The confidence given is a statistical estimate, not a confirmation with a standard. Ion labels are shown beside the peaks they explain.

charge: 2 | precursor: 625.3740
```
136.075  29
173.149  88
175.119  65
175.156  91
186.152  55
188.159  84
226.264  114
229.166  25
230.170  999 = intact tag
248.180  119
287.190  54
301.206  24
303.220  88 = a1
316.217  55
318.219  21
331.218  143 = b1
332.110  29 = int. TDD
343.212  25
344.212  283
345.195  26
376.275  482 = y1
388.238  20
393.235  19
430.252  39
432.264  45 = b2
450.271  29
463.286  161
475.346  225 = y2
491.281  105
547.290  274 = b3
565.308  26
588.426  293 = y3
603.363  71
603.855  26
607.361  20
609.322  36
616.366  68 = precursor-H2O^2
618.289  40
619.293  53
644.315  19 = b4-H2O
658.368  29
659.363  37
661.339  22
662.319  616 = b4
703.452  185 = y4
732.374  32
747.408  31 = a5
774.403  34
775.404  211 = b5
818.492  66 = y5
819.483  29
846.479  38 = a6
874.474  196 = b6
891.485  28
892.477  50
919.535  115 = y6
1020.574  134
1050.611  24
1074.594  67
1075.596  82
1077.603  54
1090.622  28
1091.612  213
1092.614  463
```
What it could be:
1) (+229.16)-TTDDIVK(+229.16) (99%)
Molecular formula: C49[13C]8H98N10[15N]2O18
Error: +0.3 ppm
Intensity explained: 57%
Backbone bonds with an ion: 6 of 6
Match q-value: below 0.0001
Protein: Rab-like protein 6 (RABL6, Q3YEC7)
Residues: 89-95
Neutral mass: 1248.733 Da

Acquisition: The specimen is from Homo sapiens. Sample details: strain: SaOS-2; material: osteosarcoma cells; tmt mix: MST4 overexpression and empty vector control, three replicates each. Protease for the digest: trypsin. The measurements used Orbitrap Fusion as the mass spectrometer and HCD for fragmentation.